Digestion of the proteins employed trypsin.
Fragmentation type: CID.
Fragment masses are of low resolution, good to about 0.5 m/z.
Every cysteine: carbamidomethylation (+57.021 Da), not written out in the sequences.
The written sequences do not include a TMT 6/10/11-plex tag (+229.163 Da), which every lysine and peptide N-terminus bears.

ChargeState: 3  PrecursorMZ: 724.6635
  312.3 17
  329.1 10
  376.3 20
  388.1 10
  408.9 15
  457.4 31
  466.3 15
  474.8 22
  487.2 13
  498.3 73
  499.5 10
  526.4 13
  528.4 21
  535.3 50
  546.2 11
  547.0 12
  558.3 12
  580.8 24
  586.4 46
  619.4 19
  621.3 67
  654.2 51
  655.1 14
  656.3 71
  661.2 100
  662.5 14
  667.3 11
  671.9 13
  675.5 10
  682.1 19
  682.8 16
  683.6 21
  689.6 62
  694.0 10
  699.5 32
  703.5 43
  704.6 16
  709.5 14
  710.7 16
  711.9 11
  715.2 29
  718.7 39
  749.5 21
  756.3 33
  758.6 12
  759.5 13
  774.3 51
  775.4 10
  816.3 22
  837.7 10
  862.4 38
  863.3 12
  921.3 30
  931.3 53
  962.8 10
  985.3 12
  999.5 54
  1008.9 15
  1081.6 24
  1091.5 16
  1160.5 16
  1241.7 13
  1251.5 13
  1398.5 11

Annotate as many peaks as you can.
y2+ at 312.3, b1+ at 329.1, b2+ at 457.4, y3+ at 498.3, y3+ isotope at 499.5, b3+ at 528.4, b7++ at 546.2, y8++ at 621.3, b4+ at 656.3, y4+ at 661.2, b9++ at 699.5, prec-H2O+++ at 718.7, b10++ or y5-H2O+ at 756.3, y10++ at 758.6, y5+ at 774.3, y5+ isotope at 775.4, b5+ at 816.3, b11++ at 837.7, y6+ at 921.3, b6+ or b12++ at 931.3, b13++ at 999.5, y7+ at 1081.6, b7+ at 1091.5, b8+ at 1251.5, b9+ at 1398.5

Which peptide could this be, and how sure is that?
VQAQCDCCFLYWHR - firm, 99%

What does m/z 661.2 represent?
m/z 661.2 represents y4+, namely the last 4 residues (YWHR), charge 1+.

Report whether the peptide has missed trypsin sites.
Missed cleavages: none.